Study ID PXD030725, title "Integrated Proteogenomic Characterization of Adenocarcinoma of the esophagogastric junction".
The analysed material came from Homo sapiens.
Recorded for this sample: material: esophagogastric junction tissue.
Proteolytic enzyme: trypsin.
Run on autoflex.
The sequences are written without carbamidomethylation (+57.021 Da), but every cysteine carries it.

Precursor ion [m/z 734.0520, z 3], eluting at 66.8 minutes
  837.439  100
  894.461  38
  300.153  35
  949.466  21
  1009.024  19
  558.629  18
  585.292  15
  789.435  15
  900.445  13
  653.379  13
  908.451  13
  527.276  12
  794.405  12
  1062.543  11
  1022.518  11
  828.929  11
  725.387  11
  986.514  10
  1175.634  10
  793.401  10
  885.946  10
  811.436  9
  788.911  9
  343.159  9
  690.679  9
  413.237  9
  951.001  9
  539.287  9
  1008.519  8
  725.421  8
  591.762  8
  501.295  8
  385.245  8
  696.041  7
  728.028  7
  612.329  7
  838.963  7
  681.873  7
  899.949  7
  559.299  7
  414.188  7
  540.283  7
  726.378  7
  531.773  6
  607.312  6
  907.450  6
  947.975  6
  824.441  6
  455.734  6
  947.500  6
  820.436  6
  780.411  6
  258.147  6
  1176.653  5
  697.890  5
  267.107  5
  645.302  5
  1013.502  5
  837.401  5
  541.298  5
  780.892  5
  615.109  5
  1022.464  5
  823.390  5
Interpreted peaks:
539.287,y_5+
789.435,y_7+
949.466,y_8+
1062.543,y_9+
531.773,y_9++
1175.634,y_10+
788.911,y_14++
837.439,y_15++
894.461,y_16++
951.001,y_17++
1008.519,y_18++
300.153,b_3+
413.237,b_4+
527.276,b_5+
267.107,y_2-NH3+
780.411,y_14-NH3++
828.929,y_15-NH3++
885.946,y_16-NH3++
607.312,b_6-NH3+
908.451,b_9-H2O+
385.245,a_4+
343.159,internal-DIN
612.329,internal-PQSSVL
1009.024,y_18++ M+1
Peptide candidates:
1. ALDINPQSSVLLCHIGVVQH: 99%
Chemical formula: C96H158N28O29S; Monoisotopic mass: 2199.1470 Da; Precursor mass error: -5.8 ppm; Matched intensity: 55%; Bond coverage: 10 of 19; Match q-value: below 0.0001; Taxon: Homo sapiens; Precursor neutral mass: 2199.134 Da; Residues the ladder does not order: A1-L2, Q7-V10, H14-I15, G16-H20